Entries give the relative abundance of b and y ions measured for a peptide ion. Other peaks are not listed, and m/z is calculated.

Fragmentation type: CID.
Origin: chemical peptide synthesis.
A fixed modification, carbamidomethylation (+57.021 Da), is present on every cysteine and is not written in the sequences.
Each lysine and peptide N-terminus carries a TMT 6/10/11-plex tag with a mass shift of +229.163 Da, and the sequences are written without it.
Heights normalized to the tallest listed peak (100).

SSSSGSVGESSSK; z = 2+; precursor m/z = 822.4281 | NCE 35
317.202: 8 = b1 | 376.276: 27 = y1 | 404.234: 11 = b2 | 461.756: 4 = y7^2 | 463.308: 35 = y2 |
491.266: 11 = b3 | 550.340: 27 = y3 | 577.299: 3 = y10^2 | 578.298: 24 = b4 | 635.320: 15 = b5 |
637.372: 100 = y4 | 722.352: 65 = b6 | 766.414: 18 = y5 | 878.442: 24 = b8 | 922.504: 25 = y7 |
1007.484: 70 = b9 | 1009.536: 18 = y8 | 1066.558: 41 = y9 | 1094.516: 13 = b10 | 1153.590: 37 = y10 |
1181.548: 13 = b11 | 1240.622: 27 = y11 | 1268.580: 18 = b12 | 1327.654: 25 = y12

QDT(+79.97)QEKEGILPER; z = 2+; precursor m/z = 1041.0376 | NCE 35
358.229: 9 = b1 | 401.214: 36 = y3 | 473.256: 100 = b2 | 514.298: 31 = y4 | 585.856: 24 = y8^2 |
627.382: 11 = y5 | 634.818: 2 = b6^2 | 650.377: 2 = y9^2 | 654.270: 3 = b3 | 684.404: 81 = y6 |
699.339: 7 = b7^2 | 714.406: 5 = y10^2 | 782.328: 7 = b4 | 784.392: 8 = b9^2 | 804.913: 17 = y11^2 |
813.446: 31 = y7 | 840.934: 12 = b10^2 | 862.427: 14 = y12^2 | 889.461: 1 = b11^2 | 911.371: 32 = b5 |
953.982: 23 = b12^2 | 1170.704: 42 = y8 | 1268.629: 11 = b6 | 1299.747: 38 = y9 | 1397.671: 34 = b7 |
1427.806: 51 = y10 | 1454.693: 2 = b8 | 1567.777: 20 = b9 | 1608.820: 39 = y11 | 1680.861: 31 = b10 |
1723.847: 1 = y12 | 1906.956: 14 = b12

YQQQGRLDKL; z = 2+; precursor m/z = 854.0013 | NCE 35
393.234: 8 = b1 | 489.360: 77 = y2 | 495.770: 3 = b6^2 | 521.292: 8 = b2 | 552.312: 1 = b7^2 |
593.859: 1 = y8^2 | 604.387: 7 = y3 | 609.825: 58 = b8^2 | 649.351: 12 = b3 | 657.888: 3 = y9^2 |
717.471: 7 = y4 | 777.409: 13 = b4 | 788.454: 51 = b9^2 | 834.431: 4 = b5 | 873.572: 2 = y5 |
930.593: 8 = y6 | 990.532: 8 = b6 | 1058.652: 5 = y7 | 1103.616: 4 = b7 | 1186.711: 5 = y8 |
1218.643: 100 = b8 | 1314.769: 7 = y9

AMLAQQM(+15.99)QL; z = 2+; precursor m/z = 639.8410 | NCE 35
260.160: 21 = y2 | 301.207: 14 = b1 | 407.196: 40 = y3 | 432.248: 33 = b2 | 535.254: 42 = y4 |
545.332: 72 = b3 | 616.369: 100 = b4 | 663.313: 37 = y5 | 734.350: 53 = y6 | 744.428: 100 = b5 |
847.434: 28 = y7 | 872.486: 98 = b6 | 978.475: 12 = y8 | 1019.522: 79 = b7

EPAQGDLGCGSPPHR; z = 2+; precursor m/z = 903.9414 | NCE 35
359.213: 37 = b1 | 405.687: 11 = y7^2 | 409.231: 3 = y3 | 456.266: 6 = b2 | 490.740: 6 = y9^2 |
506.283: 26 = y4 | 527.303: 6 = b3 | 593.315: 9 = y5 | 640.794: 3 = y12^2 | 650.337: 11 = y6 |
655.361: 11 = b4 | 676.312: 6 = y13^2 | 712.383: 14 = b5 | 724.839: 31 = y14^2 | 810.368: 14 = y7 |
816.885: 14 = b14^2 | 827.410: 91 = b6 | 867.389: 31 = y8 | 940.494: 9 = b7 | 980.473: 100 = y9 |
997.515: 3 = b8 | 1095.500: 6 = y10 | 1152.521: 23 = y11 | 1157.546: 6 = b9 | 1214.567: 6 = b10 |
1280.580: 3 = y12 | 1301.599: 26 = b11 | 1351.617: 6 = y13 | 1448.670: 69 = y14 | 1632.764: 14 = b14

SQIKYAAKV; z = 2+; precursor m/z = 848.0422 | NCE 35
317.202: 3 = b1 | 445.261: 9 = b2 | 458.305: 3 = b4^2 | 475.344: 10 = y2 | 539.837: 2 = b5^2 |
546.381: 12 = y3 | 558.345: 6 = b3 | 569.373: 3 = y6^2 | 575.355: 5 = b6^2 | 610.874: 6 = b7^2 |
617.418: 17 = y4 | 625.915: 7 = y7^2 | 689.945: 11 = y8^2 | 780.482: 22 = y5 | 789.503: 100 = b8^2 |
915.603: 18 = b4 | 1078.666: 13 = b5 | 1137.740: 15 = y6 | 1149.703: 14 = b6 | 1220.740: 12 = b7 |
1250.824: 8 = y7 | 1378.882: 4 = y8

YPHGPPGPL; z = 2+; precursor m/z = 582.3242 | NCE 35
229.155: 15 = y2 | 286.176: 3 = y3 | 337.685: 1 = y7^2 | 342.687: 19 = b4^2 | 383.229: 23 = y4 |
391.213: 23 = b5^2 | 393.234: 28 = b1 | 439.740: 4 = b6^2 | 468.250: 66 = b7^2 | 480.282: 78 = y5 |
490.286: 3 = b2 | 516.777: 8 = b8^2 | 537.303: 71 = y6 | 627.345: 100 = b3 | 674.362: 2 = y7 |
684.367: 76 = b4 | 771.415: 9 = y8 | 781.419: 20 = b5 | 935.494: 11 = b7

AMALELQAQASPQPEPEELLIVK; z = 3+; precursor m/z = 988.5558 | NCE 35
301.207: 1 = b1 | 376.276: 15 = y1 | 432.248: 2 = b2 | 472.323: 1 = y6^2 | 475.344: 15 = y2 |
503.285: 3 = b3 | 585.371: 6 = y8^2 | 588.428: 12 = y3 | 649.892: 4 = y9^2 | 698.418: 31 = y10^2 |
701.512: 7 = y4 | 745.412: 21 = b5 | 810.974: 100 = y12^2 | 814.596: 4 = y5 | 854.490: 22 = y13^2 |
858.496: 16 = b6 | 890.009: 10 = y14^2 | 943.639: 7 = y6 | 954.038: 10 = y15^2 | 1053.586: 3 = y17^2 |
1057.591: 14 = b8 | 1072.682: 3 = y7 | 1110.128: 3 = y18^2 | 1169.734: 16 = y8 | 1174.649: 12 = y19^2 |
1185.650: 14 = b9 | 1231.191: 2 = y20^2 | 1256.687: 25 = b10 | 1266.710: 1 = y21^2 | 1298.777: 3 = y9 |
1332.230: 2 = y22^2 | 1343.719: 68 = b11 | 1395.830: 37 = y10 | 1523.888: 3 = y11 | 1568.830: 17 = b13 |
1620.941: 28 = y12 | 1707.973: 4 = y13 | 1779.010: 1 = y14 | 1794.926: 2 = b15